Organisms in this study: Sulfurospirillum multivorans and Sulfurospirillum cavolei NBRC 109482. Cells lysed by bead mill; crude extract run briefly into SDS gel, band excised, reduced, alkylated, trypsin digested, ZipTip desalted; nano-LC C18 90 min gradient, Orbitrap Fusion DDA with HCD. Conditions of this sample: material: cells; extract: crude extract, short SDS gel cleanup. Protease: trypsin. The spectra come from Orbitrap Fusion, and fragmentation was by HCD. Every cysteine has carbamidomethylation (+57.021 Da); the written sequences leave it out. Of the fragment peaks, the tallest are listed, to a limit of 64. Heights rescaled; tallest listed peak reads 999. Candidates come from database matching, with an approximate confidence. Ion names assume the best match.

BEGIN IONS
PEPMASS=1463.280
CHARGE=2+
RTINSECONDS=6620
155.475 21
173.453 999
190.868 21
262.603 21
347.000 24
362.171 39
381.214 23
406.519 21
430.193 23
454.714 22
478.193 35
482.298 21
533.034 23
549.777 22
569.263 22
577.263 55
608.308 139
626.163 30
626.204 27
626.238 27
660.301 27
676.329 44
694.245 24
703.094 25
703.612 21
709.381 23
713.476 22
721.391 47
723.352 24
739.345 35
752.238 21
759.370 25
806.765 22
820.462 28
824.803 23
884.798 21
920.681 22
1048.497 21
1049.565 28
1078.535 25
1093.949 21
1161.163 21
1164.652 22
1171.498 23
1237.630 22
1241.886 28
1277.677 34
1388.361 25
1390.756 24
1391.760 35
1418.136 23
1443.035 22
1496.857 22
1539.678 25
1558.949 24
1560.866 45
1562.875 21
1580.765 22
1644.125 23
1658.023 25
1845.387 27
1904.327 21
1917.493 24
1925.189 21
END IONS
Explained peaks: y6 = 608.308; y7 +I = 721.391; y8 +V = 820.462; y10 +TQ = 1049.565; y12 +DL = 1277.677; y13 +L = 1390.756; y15 +VA = 1560.866; b4 = 430.193; b5 +F = 577.263; b6 +V = 676.329; b10 = 1078.535; y15-CH4SO = 1496.857; b7-H2O = 759.370; y13 M+1 = 1391.760
Shortlist:
#1 VSQDFVTSTLSSIVALDLTQVIGGTM[Oxidation]VK	90%
Formula: C128H217N31O44S; Explained intensity: 21%; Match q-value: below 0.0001; From protein: Glyceraldehyde-3-phosphate dehydrogenase (gapA, A0AA86AL51); Location: 281-308; Species: Sulfurospirillum multivorans